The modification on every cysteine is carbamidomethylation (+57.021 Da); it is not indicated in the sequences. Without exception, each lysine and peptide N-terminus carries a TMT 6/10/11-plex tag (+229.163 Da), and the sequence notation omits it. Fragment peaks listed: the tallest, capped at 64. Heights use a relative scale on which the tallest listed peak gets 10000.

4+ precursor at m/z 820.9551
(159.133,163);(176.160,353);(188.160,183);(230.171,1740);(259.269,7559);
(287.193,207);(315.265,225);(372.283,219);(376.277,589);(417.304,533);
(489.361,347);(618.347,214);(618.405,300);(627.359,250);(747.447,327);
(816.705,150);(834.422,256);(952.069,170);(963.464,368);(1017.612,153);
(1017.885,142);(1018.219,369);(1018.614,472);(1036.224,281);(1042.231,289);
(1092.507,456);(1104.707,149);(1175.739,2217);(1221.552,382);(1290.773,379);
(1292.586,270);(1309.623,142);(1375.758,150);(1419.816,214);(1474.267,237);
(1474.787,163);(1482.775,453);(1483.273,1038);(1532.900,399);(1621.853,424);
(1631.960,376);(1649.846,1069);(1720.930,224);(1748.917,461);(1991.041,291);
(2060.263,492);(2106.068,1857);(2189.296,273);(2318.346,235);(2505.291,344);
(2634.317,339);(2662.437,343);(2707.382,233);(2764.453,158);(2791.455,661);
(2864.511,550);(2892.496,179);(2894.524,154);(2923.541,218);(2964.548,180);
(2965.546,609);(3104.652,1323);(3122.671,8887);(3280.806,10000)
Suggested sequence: GLW[Dioxidation]SEEEEAKVIEDAKEEIK
Est. probability: 90%
PTMs: dioxidation on W3; Calculated mass: 3279.7897 Da; Mass error: +0.5 ppm; Matched intensity: 49%; Protein: Pyruvate dehydrogenase E1 component subunit alpha (pdhA, P21881); Measured neutral mass: 3279.791 Da
Annotated peaks:
mz,ion
230.171,cleaved tag
287.193,b(1)
372.283,a(2)
376.277,y(1)
489.361,y(2)
618.347,b(3)
618.405,y(3)
747.447,y(4)
816.705,precursor-NH3⁴⁺
834.422,b(5)
963.464,b(6)
1092.507,b(7)
1104.707,y(5)
1175.739,y(6)
1221.552,b(8)
1290.773,y(7)
1292.586,b(9)
1419.816,y(8)
1532.900,y(9)
1621.853,a(10)
1631.960,y(10)
1649.846,b(10)
1720.930,a(11)
1748.917,b(11)
1991.041,b(13)
2060.263,y(12)
2106.068,b(14)
2189.296,y(13)
2318.346,y(14)
2864.511,y(18)-NH3
3280.806,precursor

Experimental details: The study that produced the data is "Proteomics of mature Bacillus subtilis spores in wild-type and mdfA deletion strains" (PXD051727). The origin of the sample is Bacillus subtilis PY79. The proteins underwent trypsin digestion. Run on Orbitrap Fusion.